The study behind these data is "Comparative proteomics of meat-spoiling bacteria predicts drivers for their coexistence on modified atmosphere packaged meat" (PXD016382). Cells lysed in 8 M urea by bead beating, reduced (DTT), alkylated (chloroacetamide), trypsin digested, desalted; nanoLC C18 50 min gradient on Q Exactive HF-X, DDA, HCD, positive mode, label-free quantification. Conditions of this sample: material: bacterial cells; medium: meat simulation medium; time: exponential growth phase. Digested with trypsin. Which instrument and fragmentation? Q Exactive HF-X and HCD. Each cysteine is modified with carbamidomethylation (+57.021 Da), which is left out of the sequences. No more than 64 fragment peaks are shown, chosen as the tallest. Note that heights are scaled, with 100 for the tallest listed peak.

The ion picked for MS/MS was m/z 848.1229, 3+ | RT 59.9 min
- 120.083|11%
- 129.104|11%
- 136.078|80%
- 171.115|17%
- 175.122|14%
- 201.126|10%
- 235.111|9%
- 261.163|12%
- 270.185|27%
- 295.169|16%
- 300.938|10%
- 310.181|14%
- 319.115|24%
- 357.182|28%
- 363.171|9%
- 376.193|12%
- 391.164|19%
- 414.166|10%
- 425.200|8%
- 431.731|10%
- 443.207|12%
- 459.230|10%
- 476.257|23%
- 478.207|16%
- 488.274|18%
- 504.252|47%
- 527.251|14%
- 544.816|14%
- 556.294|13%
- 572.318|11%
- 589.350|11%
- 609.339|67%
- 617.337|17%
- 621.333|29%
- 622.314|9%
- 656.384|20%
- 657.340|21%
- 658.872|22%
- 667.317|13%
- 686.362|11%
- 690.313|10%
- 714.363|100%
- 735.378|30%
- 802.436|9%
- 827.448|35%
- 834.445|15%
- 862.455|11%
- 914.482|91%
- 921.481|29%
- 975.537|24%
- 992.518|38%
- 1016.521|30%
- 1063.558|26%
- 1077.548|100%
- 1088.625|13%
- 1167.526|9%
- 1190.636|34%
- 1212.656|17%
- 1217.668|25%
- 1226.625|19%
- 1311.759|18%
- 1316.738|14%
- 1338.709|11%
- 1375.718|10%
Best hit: TPAVGAHDILIEVYAASVNPVDYK
Probability: 0.99
Modified residues: none
Molecular formula: C116H180N28O36
Theoretical neutral mass: 2541.3115 Da
Precursor mass error: +13.9 ppm
Explained intensity: 37%
Stretches of unproven order: T1-I9, P20-D22, Y23-K24
Peak labels:
310.18	y2
621.33	y5
735.38	y6
834.45	y7
921.48	y8
992.52	y9
1063.56	y10
1226.63	y11
862.46	b9
431.73	b9++
975.54	b10
488.27	b10++
1088.63	b11
544.82	b11++
1217.67	b12
609.34	b12++
1316.74	b13
658.87	b13++
129.10	y1-H2O
802.44	b16-H2O++
171.12	a2
136.08	imm(Y)